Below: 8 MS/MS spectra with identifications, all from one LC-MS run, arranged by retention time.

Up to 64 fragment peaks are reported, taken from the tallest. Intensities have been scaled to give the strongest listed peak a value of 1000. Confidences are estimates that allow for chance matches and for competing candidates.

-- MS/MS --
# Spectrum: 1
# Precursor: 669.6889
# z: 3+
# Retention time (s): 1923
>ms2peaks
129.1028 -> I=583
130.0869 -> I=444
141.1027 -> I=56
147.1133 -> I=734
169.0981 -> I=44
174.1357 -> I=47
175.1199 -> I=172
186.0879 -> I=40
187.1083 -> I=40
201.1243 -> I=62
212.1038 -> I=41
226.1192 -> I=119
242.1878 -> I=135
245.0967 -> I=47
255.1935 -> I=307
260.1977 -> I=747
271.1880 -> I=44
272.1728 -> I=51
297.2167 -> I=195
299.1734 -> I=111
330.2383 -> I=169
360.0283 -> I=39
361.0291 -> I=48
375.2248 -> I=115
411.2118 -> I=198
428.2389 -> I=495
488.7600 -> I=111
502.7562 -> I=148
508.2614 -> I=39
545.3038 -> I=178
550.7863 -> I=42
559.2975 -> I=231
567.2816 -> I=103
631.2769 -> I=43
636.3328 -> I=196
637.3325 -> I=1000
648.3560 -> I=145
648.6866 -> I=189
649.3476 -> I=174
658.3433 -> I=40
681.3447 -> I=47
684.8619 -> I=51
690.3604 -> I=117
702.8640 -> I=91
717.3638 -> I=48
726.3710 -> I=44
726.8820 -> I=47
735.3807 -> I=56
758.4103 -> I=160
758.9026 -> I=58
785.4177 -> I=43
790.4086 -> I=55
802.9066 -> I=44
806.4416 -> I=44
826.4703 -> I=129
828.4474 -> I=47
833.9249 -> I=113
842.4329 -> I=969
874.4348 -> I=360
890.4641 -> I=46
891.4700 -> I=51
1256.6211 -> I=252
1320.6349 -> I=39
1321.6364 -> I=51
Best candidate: RRDPPNGPNLPM[+15.9949]ATVDIK
Confidence: firm, 99%
Alternative assignments: n/a
Explained intensity: 50% | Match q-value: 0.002 | Protein's organism: Homo sapiens | Observed mass: 2006.045 Da
Ions assigned: 260.1977 -> y2 | 147.1133 -> y1 | 129.1028 -> y1-H2O | 428.2389 -> b3 | 130.0869 -> y1-NH3 | 874.4348 -> b16++ | 559.2975 -> b10++ | 411.2118 -> b3-NH3 | 636.3328 -> y12++ | 648.6866 -> parent-CH4SO+++ isotope | 758.4103 -> y15-CH4SO++ | 502.7562 -> b9++ | 648.3560 -> parent-CH4SO+++ | 242.1878 -> y2-H2O | 826.4703 -> y8-CH4SO | 375.2248 -> y3 | 790.4086 -> y15++ | 891.4700 -> b8 isotope | 681.3447 -> b12++ | 890.4641 -> b8 | 631.2769 -> int PM[+15.9949]ATVD | 550.7863 -> b10-NH3++ | 508.2614 -> b4-NH3

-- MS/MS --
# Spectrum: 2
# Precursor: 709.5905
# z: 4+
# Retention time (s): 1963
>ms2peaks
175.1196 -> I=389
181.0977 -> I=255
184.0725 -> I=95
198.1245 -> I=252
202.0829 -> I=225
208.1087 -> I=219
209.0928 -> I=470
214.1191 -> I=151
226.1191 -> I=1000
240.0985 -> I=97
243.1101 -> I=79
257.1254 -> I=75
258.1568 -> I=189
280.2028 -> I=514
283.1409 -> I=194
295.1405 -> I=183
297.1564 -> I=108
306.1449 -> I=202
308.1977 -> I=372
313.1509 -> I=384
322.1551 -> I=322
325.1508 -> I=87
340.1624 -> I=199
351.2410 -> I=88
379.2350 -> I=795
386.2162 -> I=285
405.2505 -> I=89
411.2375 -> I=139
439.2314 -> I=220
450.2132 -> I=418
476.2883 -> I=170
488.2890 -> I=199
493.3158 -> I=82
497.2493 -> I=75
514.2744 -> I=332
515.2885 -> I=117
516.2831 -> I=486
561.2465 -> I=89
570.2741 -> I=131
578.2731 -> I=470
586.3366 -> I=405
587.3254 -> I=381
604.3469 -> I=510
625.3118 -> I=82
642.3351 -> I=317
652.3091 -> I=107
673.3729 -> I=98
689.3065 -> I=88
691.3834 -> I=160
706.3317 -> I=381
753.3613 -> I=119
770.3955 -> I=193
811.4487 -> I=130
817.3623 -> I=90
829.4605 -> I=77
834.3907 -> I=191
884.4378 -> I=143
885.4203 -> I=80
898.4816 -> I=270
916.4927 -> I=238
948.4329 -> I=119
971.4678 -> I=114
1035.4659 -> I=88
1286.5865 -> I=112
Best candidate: QPPPLAPQSPQGGVMGGSNSNQQQQM[+15.9949]R
Confidence: good, 90%
Alternative assignments: n/a
Explained intensity: 84% | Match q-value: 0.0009 | Protein's organism: Homo sapiens | Observed mass: 2834.333 Da
Ions assigned: 226.1191 -> b2 | 379.2350 -> int PPLA | 604.3469 -> b6 | 516.2831 -> b5-NH3 | 209.0928 -> b2-NH3 | 578.2731 -> y4 | 450.2132 -> y3 | 586.3366 -> b6-H2O | 175.1196 -> y1 | 313.1509 -> int PQS | 587.3254 -> b6-NH3 | 706.3317 -> y5 | 308.1977 -> int PPL | 514.2744 -> y4-CH4SO | 322.1551 -> y2 | 642.3351 -> y5-CH4SO | 386.2162 -> y3-CH4SO | 898.4816 -> b9-H2O | 198.1245 -> a2 | 916.4927 -> b9 | 202.0829 -> int SN | 439.2314 -> int PQGGV | 208.1087 -> b2-H2O | 306.1449 -> b3-NH3 | 340.1624 -> int PQGG | 283.1409 -> int PQG | 770.3955 -> y6-CH4SO | 834.3907 -> y6 | 258.1568 -> y2-CH4SO | 295.1405 -> int PQS-H2O | 476.2883 -> int PPPLA | 214.1191 -> int GGV | 884.4378 -> y7-CH4SO | 570.2741 -> int PQGGVM | 811.4487 -> b8-H2O | 948.4329 -> y7 | 971.4678 -> y8-CH4SO | 1286.5865 -> y12-CH4SO | 297.1564 -> int APQ | 184.0725 -> int SN-H2O | 817.3623 -> y6-NH3 | 561.2465 -> y4-NH3 | 405.2505 -> int PPPL | 689.3065 -> y5-NH3 | 1035.4659 -> y8 | 243.1101 -> int NQ | 829.4605 -> b8 | 257.1254 -> int QQ

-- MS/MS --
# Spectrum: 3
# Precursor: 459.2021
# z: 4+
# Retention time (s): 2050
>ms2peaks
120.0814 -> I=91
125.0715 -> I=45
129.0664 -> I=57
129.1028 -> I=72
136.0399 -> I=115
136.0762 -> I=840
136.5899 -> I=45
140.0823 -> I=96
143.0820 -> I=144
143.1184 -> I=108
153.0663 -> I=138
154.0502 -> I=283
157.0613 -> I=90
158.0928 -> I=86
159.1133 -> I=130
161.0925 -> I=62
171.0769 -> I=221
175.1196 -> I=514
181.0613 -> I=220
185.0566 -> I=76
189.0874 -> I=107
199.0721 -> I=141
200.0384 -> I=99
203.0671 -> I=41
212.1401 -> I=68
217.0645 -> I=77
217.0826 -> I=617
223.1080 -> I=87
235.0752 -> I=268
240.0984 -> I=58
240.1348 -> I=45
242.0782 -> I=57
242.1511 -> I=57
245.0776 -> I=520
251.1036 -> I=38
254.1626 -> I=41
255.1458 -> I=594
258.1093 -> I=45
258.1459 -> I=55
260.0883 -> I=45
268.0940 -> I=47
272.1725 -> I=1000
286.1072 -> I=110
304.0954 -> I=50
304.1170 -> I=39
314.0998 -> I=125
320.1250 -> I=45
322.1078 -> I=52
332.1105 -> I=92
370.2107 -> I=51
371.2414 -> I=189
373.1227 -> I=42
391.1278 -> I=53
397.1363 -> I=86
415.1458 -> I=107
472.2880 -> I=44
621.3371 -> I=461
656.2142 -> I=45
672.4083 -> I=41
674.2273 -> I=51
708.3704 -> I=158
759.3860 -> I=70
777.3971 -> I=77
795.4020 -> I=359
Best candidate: DESTDSGLSM[+15.9949]SSYSVPR
Confidence: firm, 99%
Alternative assignments: n/a
Explained intensity: 73% | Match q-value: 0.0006 | Protein's organism: Homo sapiens | Observed mass: 1832.779 Da
Ions assigned: 272.1725 -> y2 | 136.0762 -> Y immonium | 217.0826 -> a2 | 255.1458 -> y2-NH3 | 245.0776 -> b2 | 175.1196 -> y1 | 621.3371 -> y5 | 795.4020 -> y7 | 235.0752 -> int SM[+15.9949] | 171.0769 -> int ST-H2O | 371.2414 -> y3 | 708.3704 -> y6 | 314.0998 -> b3-H2O | 189.0874 -> int ST | 415.1458 -> b4-H2O | 332.1105 -> b3 | 223.1080 -> int SY-CO | 158.0928 -> y1-NH3 | 217.0645 -> int SM[+15.9949]-H2O | 777.3971 -> y7-H2O | 185.0566 -> int DS-H2O | 161.0925 -> int ST-CO | 242.0782 -> int DSG-H2O | 258.1459 -> int SGL | 322.1078 -> int SM[+15.9949]S | 674.2273 -> b7-H2O | 304.0954 -> int SM[+15.9949]S-H2O | 260.0883 -> int DSG | 240.1348 -> int SGL-H2O | 136.5899 -> y2++ | 203.0671 -> int DS | 254.1626 -> y2-H2O | 304.1170 -> a3 | 251.1036 -> int SY

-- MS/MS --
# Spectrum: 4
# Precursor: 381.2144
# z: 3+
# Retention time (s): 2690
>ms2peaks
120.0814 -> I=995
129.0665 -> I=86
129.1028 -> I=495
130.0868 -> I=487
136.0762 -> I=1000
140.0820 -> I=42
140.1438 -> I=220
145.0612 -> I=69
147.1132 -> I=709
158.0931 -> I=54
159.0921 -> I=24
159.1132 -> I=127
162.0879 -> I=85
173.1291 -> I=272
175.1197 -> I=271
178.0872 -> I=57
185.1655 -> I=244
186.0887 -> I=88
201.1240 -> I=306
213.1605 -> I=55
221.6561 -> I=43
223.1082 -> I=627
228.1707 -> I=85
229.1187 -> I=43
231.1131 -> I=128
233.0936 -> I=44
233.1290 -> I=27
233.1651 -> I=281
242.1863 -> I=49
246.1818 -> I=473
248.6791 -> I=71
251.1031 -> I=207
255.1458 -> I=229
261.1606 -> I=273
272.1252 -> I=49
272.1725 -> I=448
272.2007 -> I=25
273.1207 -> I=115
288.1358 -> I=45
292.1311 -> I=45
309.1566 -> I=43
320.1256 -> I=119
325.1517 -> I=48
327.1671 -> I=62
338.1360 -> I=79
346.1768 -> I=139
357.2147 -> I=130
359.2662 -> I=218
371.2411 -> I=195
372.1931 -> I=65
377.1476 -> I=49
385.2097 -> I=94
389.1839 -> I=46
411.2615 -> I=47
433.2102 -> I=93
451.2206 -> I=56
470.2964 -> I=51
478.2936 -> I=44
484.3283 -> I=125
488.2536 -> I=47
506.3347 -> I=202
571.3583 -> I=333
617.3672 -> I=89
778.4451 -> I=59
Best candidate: ISYSGQFLVK
Confidence: firm, 99%
Alternative assignments: n/a
Explained intensity: 69% | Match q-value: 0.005 | Protein's organism: Homo sapiens | Observed mass: 1140.621 Da
Ions assigned: 136.0762 -> Y immonium | 120.0814 -> F immonium | 147.1132 -> y1 | 223.1082 -> int SY-CO | 129.1028 -> y1-H2O | 130.0868 -> y1-NH3 | 246.1818 -> y2 | 201.1240 -> b2 | 233.1651 -> int FL-CO | 261.1606 -> int FL | 173.1291 -> a2 | 185.1655 -> int LV-CO | 359.2662 -> y3 | 251.1031 -> int SY | 506.3347 -> y4 | 346.1768 -> b3-H2O | 320.1256 -> int SYS-H2O | 273.1207 -> int SGQ | 433.2102 -> b4-H2O | 617.3672 -> y5-NH3 | 186.0887 -> int GQ | 228.1707 -> y2-H2O | 338.1360 -> int SYS | 145.0612 -> int SG | 778.4451 -> y7 | 451.2206 -> b4 | 213.1605 -> int LV | 158.0931 -> int GQ-CO | 233.0936 -> int SY-H2O

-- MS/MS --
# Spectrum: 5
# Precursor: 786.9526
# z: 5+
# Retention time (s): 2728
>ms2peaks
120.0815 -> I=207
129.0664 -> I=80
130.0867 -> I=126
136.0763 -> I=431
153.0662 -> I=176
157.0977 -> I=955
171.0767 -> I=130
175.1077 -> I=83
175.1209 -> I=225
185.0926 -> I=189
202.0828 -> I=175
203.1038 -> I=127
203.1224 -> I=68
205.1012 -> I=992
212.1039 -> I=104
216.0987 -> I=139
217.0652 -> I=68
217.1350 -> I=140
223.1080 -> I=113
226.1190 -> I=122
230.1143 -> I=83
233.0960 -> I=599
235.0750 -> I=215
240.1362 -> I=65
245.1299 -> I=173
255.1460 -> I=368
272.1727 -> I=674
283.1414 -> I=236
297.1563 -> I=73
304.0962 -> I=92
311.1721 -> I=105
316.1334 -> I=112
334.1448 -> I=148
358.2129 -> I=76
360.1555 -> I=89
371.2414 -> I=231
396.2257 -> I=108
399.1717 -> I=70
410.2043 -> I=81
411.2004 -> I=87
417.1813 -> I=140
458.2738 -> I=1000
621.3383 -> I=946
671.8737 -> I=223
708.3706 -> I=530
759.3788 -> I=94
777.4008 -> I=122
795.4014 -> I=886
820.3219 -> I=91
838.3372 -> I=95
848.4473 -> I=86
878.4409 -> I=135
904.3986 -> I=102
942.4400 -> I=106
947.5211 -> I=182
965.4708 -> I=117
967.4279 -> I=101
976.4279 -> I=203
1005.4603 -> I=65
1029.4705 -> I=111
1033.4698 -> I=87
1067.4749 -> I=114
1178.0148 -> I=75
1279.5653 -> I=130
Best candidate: TMTTNSSDPFLNSGTYHSRDESTDSGLSM[+15.9949]SSYSVPR
Confidence: good, 90%
Alternative assignments: n/a
Explained intensity: 68% | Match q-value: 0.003 | Protein's organism: Homo sapiens | Observed mass: 3929.727 Da
Ions assigned: 458.2738 -> y4 | 205.1012 -> a2 | 621.3383 -> y5 | 795.4014 -> y7 | 272.1727 -> y2 | 233.0960 -> b2 | 708.3706 -> y6 | 136.0763 -> Y immonium | 255.1460 -> y2-NH3 | 371.2414 -> y3 | 175.1209 -> y1 | 235.0750 -> int SM[+15.9949] | 120.0815 -> F immonium | 185.0926 -> int TT-H2O | 202.0828 -> int NS | 245.1299 -> int PF | 334.1448 -> b3 | 417.1813 -> b4-H2O | 217.1350 -> int PF-CO | 216.0987 -> int TN | 878.4409 -> y8-CH4SO | 203.1038 -> int TT | 965.4708 -> y9-CH4SO | 316.1334 -> b3-H2O | 1029.4705 -> y9 | 942.4400 -> y8 | 311.1721 -> y5++ | 820.3219 -> b8-H2O | 360.1555 -> int DPF | 175.1077 -> int TT-CO | 358.2129 -> int PFL | 217.0652 -> int SM[+15.9949]-H2O

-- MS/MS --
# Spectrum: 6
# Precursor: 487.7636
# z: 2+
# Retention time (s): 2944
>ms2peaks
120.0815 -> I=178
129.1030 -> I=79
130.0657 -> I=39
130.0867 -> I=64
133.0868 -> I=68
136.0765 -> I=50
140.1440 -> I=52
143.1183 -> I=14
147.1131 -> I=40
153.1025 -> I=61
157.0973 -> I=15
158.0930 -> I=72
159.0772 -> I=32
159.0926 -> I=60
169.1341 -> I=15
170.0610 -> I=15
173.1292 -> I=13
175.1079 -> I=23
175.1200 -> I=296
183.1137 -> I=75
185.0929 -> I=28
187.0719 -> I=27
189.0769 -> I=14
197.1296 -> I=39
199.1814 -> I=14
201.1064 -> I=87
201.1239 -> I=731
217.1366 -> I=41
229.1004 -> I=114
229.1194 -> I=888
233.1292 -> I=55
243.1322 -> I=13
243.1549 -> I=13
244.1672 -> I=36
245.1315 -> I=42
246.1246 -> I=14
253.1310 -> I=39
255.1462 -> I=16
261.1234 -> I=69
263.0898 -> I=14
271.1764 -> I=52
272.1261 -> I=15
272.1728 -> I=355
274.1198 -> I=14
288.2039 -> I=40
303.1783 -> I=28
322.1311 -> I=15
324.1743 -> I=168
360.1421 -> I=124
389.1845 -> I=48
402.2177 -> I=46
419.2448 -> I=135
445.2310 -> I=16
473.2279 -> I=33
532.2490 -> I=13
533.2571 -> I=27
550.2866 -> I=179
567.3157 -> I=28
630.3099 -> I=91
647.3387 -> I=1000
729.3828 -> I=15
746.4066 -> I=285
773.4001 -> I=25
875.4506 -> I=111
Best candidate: VEVPMMLR
Confidence: firm, 99%
Alternative assignments: n/a
Explained intensity: 72% | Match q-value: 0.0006 | Protein's organism: Homo sapiens | Observed mass: 973.513 Da
Ions assigned: 647.3387 -> y5 | 229.1194 -> b2 | 201.1239 -> a2 | 175.1200 -> y1 | 746.4066 -> y6 | 550.2866 -> y4 | 324.1743 -> y5++ | 419.2448 -> y3 | 360.1421 -> int PMM | 229.1004 -> int PM | 875.4506 -> y7 | 630.3099 -> y5-NH3 | 201.1064 -> int PM-CO | 158.0930 -> y1-NH3 | 271.1764 -> y2-NH3 | 402.2177 -> y3-NH3 | 245.1315 -> int ML | 217.1366 -> int ML-CO | 288.2039 -> y2 | 197.1296 -> int VP | 473.2279 -> int PMML | 533.2571 -> y4-NH3 | 169.1341 -> int VP-CO | 729.3828 -> y6-NH3 | 263.0898 -> int MM

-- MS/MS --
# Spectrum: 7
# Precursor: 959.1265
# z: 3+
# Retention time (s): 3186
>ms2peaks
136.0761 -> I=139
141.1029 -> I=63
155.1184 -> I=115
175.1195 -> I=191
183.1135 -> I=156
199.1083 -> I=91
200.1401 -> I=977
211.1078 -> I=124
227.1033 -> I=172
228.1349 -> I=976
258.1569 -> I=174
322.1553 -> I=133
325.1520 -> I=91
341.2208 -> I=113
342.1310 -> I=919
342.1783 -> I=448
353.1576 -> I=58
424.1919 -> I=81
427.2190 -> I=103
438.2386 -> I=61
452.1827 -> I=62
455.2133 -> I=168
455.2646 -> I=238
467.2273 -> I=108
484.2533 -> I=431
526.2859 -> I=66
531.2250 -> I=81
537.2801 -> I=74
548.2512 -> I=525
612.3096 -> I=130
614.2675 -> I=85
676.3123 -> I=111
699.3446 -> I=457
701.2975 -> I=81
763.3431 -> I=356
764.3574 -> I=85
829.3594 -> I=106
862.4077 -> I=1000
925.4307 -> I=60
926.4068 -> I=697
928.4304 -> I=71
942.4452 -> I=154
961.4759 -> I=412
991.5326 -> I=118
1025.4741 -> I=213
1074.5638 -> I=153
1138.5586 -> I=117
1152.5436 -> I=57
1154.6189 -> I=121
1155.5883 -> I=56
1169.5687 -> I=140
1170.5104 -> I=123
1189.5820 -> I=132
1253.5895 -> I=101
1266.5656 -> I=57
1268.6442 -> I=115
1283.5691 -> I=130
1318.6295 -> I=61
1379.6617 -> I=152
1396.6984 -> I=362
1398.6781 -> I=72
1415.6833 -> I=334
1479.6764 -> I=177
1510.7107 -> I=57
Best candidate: NLNIINTHAYNQPEDLVYSQPEM[+15.9949]R
Confidence: firm, 99%
Alternative assignments: n/a
Explained intensity: 83% | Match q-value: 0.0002 | Protein's organism: Homo sapiens | Observed mass: 2874.358 Da
Ions assigned: 862.4077 -> y7-CH4SO | 200.1401 -> a2 | 228.1349 -> b2 | 342.1310 -> int PED | 926.4068 -> y7 | 548.2512 -> y4 | 699.3446 -> y6-CH4SO | 342.1783 -> b3 | 484.2533 -> y4-CH4SO | 961.4759 -> y8-CH4SO | 1396.6984 -> b12 | 763.3431 -> y6 | 1415.6833 -> y12-CH4SO | 455.2646 -> b4 | 1025.4741 -> y8 | 175.1195 -> y1 | 1479.6764 -> y12 | 258.1569 -> y2-CH4SO | 227.1033 -> int PE | 455.2133 -> int PEDL | 1074.5638 -> y9-CH4SO | 136.0761 -> Y immonium | 322.1553 -> y2 | 1189.5820 -> y10-CH4SO | 612.3096 -> y5-CH4SO | 211.1078 -> b2-NH3 | 991.5326 -> b9 | 1138.5586 -> y9 | 1268.6442 -> b11 | 341.2208 -> int LNI | 676.3123 -> y5 | 1253.5895 -> y10 | 325.1520 -> b3-NH3 | 199.1083 -> int PE-CO | 531.2250 -> y4-NH3 | 424.1919 -> int NTHA | 438.2386 -> b4-NH3 | 1318.6295 -> y11-CH4SO | 353.1576 -> int NTH

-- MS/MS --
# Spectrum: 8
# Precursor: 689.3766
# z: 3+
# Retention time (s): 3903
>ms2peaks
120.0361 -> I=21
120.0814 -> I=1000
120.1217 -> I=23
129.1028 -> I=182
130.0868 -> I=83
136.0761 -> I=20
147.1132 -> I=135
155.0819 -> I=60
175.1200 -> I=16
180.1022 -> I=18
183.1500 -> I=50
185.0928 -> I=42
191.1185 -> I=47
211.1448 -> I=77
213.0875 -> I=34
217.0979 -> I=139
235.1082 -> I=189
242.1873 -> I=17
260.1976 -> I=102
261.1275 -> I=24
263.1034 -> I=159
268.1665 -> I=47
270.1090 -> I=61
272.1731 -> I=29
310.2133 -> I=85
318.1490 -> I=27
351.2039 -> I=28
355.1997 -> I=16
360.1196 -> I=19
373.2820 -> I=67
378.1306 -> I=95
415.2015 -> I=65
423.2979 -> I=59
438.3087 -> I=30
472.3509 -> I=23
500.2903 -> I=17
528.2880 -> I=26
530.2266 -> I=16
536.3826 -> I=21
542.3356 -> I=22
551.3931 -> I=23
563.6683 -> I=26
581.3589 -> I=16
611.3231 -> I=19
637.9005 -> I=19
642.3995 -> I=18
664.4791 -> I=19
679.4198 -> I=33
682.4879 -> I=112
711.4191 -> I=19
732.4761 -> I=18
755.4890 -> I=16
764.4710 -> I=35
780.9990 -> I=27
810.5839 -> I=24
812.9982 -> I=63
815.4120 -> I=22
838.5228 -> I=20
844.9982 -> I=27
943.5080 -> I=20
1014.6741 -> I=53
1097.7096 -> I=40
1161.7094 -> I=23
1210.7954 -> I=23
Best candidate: FDDPGLM[+15.9949]LM[+15.9949]GFKPLVLLK
Confidence: firm, 99%
Alternative assignments: n/a
Explained intensity: 83% | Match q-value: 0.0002 | Protein's organism: Homo sapiens | Observed mass: 2065.108 Da
Ions assigned: 120.0814 -> F immonium | 235.1082 -> a2 | 129.1028 -> y1-H2O | 263.1034 -> b2 | 147.1132 -> y1 | 682.4879 -> y6 | 260.1976 -> y2 | 378.1306 -> b3 | 310.2133 -> int PLV | 130.0868 -> y1-NH3 | 211.1448 -> int PL | 373.2820 -> y3 | 415.2015 -> int PGLM[+15.9949] | 812.9982 -> y15-CH4SO++ | 270.1090 -> int DPG | 155.0819 -> int PG | 423.2979 -> int PLVL | 1014.6741 -> y9 | 183.1500 -> int PL-CO | 268.1665 -> int PGL | 185.0928 -> int DP-CO | 1097.7096 -> y10-CH4SO | 213.0875 -> int DP | 679.4198 -> y12-CH4SO++ | 438.3087 -> int KPLV | 318.1490 -> int GLM[+15.9949] | 844.9982 -> y15++ | 563.6683 -> y15+++ | 528.2880 -> int PGLM[+15.9949]L | 810.5839 -> y7 | 261.1275 -> int LM[+15.9949] | 1210.7954 -> y11-CH4SO | 472.3509 -> y4 | 1161.7094 -> y10 | 536.3826 -> int PLVLL | 360.1196 -> b3-H2O | 637.9005 -> y11++ | 711.4191 -> y12++ | 242.1873 -> y2-H2O | 581.3589 -> y10++

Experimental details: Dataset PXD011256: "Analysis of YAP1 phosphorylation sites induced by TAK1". The sample originates from Homo sapiens. Conditions of this sample: strain: HEK293T; material: cells; genotype: Flag-YAP with HA-TAK1 kinase-dead overexpression; extract: anti-Flag immunoprecipitate (YAP). Proteins were cut into peptides with trypsin. The mass spectrometer used was LTQ Orbitrap Elite, with HCD as the fragmentation method.